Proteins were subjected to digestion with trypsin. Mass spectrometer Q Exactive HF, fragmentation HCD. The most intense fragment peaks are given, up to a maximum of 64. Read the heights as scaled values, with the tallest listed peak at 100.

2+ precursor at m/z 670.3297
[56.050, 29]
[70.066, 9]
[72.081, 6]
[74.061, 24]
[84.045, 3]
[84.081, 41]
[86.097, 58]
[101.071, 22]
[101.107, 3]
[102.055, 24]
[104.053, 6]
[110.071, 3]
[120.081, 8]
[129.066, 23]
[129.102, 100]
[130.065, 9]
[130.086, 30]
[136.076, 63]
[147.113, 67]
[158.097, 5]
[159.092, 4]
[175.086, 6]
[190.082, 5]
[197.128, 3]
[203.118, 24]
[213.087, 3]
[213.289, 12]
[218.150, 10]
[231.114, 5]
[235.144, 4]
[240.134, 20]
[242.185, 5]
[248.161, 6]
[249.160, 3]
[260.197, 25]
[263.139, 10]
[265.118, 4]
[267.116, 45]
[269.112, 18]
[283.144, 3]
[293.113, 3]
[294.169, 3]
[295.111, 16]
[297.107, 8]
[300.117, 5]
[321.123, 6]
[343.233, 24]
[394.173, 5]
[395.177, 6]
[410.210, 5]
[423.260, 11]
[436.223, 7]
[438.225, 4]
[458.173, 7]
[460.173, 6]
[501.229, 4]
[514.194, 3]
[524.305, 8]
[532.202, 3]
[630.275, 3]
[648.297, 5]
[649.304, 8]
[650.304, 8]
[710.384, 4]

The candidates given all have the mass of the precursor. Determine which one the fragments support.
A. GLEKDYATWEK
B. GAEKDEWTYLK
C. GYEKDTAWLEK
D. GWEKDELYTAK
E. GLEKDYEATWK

It is B, GAEKDEWTYLK. Matched b and y ions by option: 1 for A, 8 for B, 1 for C, 2 for D and 1 for E.

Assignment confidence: 99%
Ion assignments: 74.06 is imm T | 84.05 is imm E-H2O | 84.08 is imm K-NH3 | 86.10 is imm L/I | 101.07 is a2 | 101.11 is imm K | 102.06 is imm E | 129.07 is b2 | 129.10 is y1-H2O | 130.09 is y1-NH3 | 136.08 is imm Y | 147.11 is y1 | 159.09 is imm W | 242.19 is y2-H2O | 260.20 is y2 | 423.26 is y3 | 501.23 is b5 | 524.31 is y4 | 532.20 is int DEWT | 630.28 is b6 | 710.38 is y5